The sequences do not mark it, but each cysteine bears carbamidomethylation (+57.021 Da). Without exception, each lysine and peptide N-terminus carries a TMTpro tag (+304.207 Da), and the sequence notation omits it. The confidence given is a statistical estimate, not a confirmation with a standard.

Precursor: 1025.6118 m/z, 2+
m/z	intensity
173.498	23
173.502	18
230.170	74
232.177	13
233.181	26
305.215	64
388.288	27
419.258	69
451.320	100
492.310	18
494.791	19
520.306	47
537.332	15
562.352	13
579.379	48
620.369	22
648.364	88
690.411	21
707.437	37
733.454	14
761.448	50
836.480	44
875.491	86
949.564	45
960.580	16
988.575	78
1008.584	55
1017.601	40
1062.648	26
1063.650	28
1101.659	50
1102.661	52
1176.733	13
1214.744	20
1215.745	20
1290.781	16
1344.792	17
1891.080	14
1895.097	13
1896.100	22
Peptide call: NTQLNLLLEQQK
Reliability: 0.99
Modifications: only the fixed ones | Formula: C78[13C]14H158N20[15N]4O27 | Theoretical neutral mass: 2049.2079 Da | Bonds covered: 11 of 11 | Precursor neutral mass: 2049.209 Da | Stretches of unproven order: none
Peaks accounted for:
173.498	23	?
173.502	18	?
230.170	74	?
232.177	13	?
233.181	26	?
305.215	64	whole tag
388.288	27	?
419.258	69	b1
451.320	100	y1
492.310	18	a2
494.791	19	?
520.306	47	b2
537.332	15	?
562.352	13	y2-NH3
579.379	48	y2
620.369	22	a3
648.364	88	b3
690.411	21	y3-NH3
707.437	37	y3
733.454	14	a4
761.448	50	b4
836.480	44	y4
875.491	86	b5
949.564	45	y5
960.580	16	a6
988.575	78	b6
1008.584	55	?
1017.601	40	?
1062.648	26	y6
1063.650	28	y6 13C
1101.659	50	b7
1102.661	52	b7 13C
1176.733	13	?
1214.744	20	b8
1215.745	20	b8 13C
1290.781	16	?
1344.792	17	?
1891.080	14	?
1895.097	13	?
1896.100	22	?

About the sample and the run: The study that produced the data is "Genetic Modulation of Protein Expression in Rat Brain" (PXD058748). Sample from Rattus norvegicus. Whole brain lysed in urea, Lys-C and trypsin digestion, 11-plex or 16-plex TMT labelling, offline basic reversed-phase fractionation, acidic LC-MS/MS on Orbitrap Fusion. Sample details: material: whole brain. Proteolytic enzyme: trypsin. Instrument: Orbitrap Fusion; fragmentation: HCD.